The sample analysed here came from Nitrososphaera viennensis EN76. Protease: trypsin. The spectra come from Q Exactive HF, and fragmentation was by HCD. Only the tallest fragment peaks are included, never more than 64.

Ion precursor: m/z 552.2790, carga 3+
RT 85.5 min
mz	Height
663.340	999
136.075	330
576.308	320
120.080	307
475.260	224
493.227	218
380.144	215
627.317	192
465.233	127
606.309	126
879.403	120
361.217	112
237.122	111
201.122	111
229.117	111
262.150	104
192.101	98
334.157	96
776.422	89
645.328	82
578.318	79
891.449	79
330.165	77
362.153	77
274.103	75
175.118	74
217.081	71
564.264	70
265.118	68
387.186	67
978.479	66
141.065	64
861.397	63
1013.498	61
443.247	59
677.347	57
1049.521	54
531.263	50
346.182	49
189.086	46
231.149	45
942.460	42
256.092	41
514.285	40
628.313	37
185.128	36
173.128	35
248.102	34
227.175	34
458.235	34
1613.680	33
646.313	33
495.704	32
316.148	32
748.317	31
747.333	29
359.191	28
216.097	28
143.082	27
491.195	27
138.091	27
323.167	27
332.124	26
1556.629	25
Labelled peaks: 136.075 = imm Y | 173.128 = internal IS-28 | 175.118 = y1 | 185.128 = internal IA | 189.086 = internal ST | 201.122 = internal IS | 216.097 = internal TN | 217.081 = internal TD | 227.175 = internal LI | 229.117 = internal DL | 237.122 = a2 | 256.092 = internal ASD-18 | 262.150 = y2 | 265.118 = b2 | 274.103 = internal ASD | 316.148 = internal SDI | 323.167 = y6-18^2 | 330.165 = internal TDL | 361.217 = y3 | 380.144 = b3 | 387.186 = internal IASD | 443.247 = internal TDLI | 458.235 = y4-17 | 465.233 = a4 | 475.260 = y4 | 493.227 = b4 | 576.308 = y5 | 578.318 = a5 | 606.309 = b5 | 645.328 = y6-18 | 646.313 = y6-17 | 663.340 = y6 | 677.347 = b6 | 776.422 = y7 | 861.397 = b8-18 | 879.403 = b8 | 891.449 = y8 | 978.479 = y9 | 1049.521 = y10
Best hit: YTDLIASDISTNVSR
Est. probability: 99%
Could also be: none found
Monoisotopic mass: 1653.8210 Da
Intensity explained: 75%
Organism: Nitrososphaera viennensis
Measured neutral mass: 1653.815 Da